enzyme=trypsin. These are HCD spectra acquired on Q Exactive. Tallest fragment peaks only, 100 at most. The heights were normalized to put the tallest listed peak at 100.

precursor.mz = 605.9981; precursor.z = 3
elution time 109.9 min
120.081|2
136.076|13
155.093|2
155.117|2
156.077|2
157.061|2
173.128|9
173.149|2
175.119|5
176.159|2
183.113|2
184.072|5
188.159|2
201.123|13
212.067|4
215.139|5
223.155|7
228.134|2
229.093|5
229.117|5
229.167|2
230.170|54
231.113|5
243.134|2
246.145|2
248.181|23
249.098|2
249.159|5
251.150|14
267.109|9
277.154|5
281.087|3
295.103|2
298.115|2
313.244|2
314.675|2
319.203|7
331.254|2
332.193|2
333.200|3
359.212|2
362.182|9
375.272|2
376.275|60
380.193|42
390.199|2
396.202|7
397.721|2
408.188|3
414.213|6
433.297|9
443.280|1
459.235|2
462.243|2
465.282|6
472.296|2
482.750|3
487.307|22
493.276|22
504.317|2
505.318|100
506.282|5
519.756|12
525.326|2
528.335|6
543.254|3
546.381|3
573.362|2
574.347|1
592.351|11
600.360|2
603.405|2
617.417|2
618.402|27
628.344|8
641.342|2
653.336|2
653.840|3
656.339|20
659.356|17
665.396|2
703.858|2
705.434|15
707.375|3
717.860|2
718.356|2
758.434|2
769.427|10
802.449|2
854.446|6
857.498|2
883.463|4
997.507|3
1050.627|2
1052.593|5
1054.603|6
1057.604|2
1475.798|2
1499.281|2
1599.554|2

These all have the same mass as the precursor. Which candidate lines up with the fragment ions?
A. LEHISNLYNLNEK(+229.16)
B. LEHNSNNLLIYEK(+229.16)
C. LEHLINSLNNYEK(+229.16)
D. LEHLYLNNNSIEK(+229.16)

LEHLYLNNNSIEK(+229.16) (D).

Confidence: 0.99
Annotated peaks: 136.076 [Imm-Y]; 173.128 [internal SI-CO]; 183.113 [internal SI-H2O]; 201.123 [internal SI]; 215.139 [a2]; 223.155 [internal HL-CO]; 228.134 [internal LN]; 229.093 [internal NN]; 230.170 [tag ion]; 243.134 [b2]; 249.098 [internal EH-H2O]; 249.159 [internal LY-CO]; 251.150 [internal HL]; 267.109 [internal EH]; 277.154 [internal LY]; 362.182 [b3-H2O]; 376.275 [y1]; 380.193 [b3]; 414.213 [internal HLY]; 465.282 [a4]; 487.307 [y2-H2O]; 493.276 [b4]; 505.318 [y2]; 543.254 [internal EHLY]; 618.402 [y3]; 628.344 [a5]; 653.840 [y9-NH3^2]; 656.339 [b5]; 705.434 [y4]; 769.427 [b6]; 802.449 [y5-NH3]; 883.463 [b7]; 997.507 [b8]